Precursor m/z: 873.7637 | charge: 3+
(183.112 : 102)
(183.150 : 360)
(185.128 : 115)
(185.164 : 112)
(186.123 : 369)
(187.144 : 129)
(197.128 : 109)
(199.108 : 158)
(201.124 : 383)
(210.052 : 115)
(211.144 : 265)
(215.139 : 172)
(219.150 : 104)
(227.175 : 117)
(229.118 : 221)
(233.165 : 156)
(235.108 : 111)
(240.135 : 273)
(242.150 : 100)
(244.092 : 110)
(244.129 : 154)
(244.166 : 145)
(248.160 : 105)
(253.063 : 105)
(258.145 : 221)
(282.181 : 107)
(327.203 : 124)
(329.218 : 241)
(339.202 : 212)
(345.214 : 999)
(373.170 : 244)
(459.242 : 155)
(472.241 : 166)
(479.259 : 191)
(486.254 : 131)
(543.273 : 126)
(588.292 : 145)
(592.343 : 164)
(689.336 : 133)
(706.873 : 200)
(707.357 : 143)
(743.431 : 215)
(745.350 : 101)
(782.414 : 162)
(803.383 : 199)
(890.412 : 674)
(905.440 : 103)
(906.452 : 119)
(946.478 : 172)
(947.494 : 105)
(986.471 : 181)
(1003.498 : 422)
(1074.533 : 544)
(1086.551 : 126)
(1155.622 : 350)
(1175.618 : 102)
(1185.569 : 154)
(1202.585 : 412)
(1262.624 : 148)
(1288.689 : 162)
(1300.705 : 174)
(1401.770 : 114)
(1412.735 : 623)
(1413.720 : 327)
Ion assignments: 459.242 y3, 588.292 y4, 689.336 y5, 890.412 y7, 1003.498 y8, 1074.533 y9, 1202.585 y10, 1412.735 y12, 706.873 y12++, 201.124 b2, 258.145 b3, 486.254 b5, 803.383 b8, 986.471 y8-NH3, 1185.569 y10-NH3, 183.112 b2-H2O, 240.135 b3-H2O, 339.202 b4-H2O, 244.129 int. SGV, 373.170 int. SGVE
Proposed sequence: ISGVEVAM(ox)TSSEPIQALSNTEFHR - 0.99
Chemical formula: C111H179N31O40S
Precursor error: +1.8 ppm
Bond coverage: 12 of 23
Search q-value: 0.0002
From protein: DNA polymerase alpha subunit B (div-1, Q21625)
Protein's organism: Caenorhabditis elegans
Residues the ladder does not order: I1-S2, V4-E5, V6-M8, T9-E12, P13-I14, S18-N19, F22-R24

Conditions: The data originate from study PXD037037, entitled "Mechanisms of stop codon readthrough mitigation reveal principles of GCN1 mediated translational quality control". Organisms in this study: Caenorhabditis elegans and Homo sapiens. The proteins were cleaved with trypsin. The spectra come from Q Exactive HF, and fragmentation was by HCD.